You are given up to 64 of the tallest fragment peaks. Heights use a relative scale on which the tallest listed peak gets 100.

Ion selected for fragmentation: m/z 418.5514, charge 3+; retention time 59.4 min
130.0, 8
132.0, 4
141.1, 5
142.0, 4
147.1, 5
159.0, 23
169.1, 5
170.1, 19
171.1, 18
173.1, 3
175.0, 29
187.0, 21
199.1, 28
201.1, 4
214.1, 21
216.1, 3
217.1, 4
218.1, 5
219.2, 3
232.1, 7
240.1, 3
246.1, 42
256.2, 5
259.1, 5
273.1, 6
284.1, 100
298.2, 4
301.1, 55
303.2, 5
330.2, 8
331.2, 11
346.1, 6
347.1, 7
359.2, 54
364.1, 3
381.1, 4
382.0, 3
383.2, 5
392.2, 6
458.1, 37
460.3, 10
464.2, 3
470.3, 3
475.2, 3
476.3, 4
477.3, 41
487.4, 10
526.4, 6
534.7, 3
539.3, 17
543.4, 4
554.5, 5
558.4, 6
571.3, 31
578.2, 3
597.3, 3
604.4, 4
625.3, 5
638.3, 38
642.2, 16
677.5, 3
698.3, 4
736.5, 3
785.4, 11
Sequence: WNPASTHELAK
Probability correct: 99%
PTMs: none; Molecular formula: C56H84N16O17; Theoretical neutral mass: 1252.6200 Da; Error: +9.8 ppm; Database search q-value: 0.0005; Measured neutral mass: 1252.632 Da; Stretches of unproven order: W1-N2, P3-A4
Assigned peaks:
ion	m/z
y1	147.1
immonium W	159.0
y2	218.1
a2	273.1
b2-NH3	284.1
b2	301.1
y3	331.2
b3-NH3	381.1
y4	460.3
y9++	477.3
y5	597.3
y6	698.3
y7	785.4

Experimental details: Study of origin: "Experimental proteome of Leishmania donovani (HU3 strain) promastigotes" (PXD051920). Sampled organism(s): Leishmania donovani. Mid-log promastigotes lysed in SDS/urea buffer; S-Trap trypsin digestion or short-run SDS-PAGE in-gel digestion with trypsin or chymotrypsin; C18 desalting; nanoLC (180 min gradient, C18) on LTQ-Orbitrap Velos Pro, top-20 DDA with dynamic exclusion. Protease used: trypsin. What were the spectra measured on? LTQ Orbitrap Velos. Fragment m/z values are accurate only to about 0.5.